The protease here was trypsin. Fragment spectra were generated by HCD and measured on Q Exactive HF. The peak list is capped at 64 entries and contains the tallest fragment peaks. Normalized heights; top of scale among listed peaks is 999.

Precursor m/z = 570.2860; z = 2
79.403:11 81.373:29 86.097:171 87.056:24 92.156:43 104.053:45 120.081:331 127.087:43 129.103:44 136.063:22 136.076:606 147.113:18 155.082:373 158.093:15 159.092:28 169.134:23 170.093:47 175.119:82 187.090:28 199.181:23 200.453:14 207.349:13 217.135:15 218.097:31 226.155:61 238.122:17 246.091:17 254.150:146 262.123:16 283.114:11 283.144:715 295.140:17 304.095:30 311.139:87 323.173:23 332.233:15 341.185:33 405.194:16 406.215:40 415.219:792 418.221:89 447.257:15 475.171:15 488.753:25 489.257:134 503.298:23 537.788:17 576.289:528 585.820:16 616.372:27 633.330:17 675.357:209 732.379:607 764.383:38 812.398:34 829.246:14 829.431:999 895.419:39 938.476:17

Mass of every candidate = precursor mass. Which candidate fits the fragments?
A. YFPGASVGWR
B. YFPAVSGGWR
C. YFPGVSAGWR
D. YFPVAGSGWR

C fits best. Matched b and y ions per candidate: 8 for A, 7 for B, 10 for C and 7 for D.

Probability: 0.99
Marked peaks:
immonium F 120.081
PG-CO internal 127.087
immonium Y 136.076
PG internal 155.082
y1-NH3 158.093
immonium W 159.092
y1 175.119
PGV internal 254.150
a2 283.144
b2 311.139
PGVS internal 341.185
y8-H2O^2 406.215
y8^2 415.219
y3 418.221
y9^2 488.753
y4 489.257
y5 576.289
y6 675.357
y7 732.379
y8-NH3 812.398
y8 829.431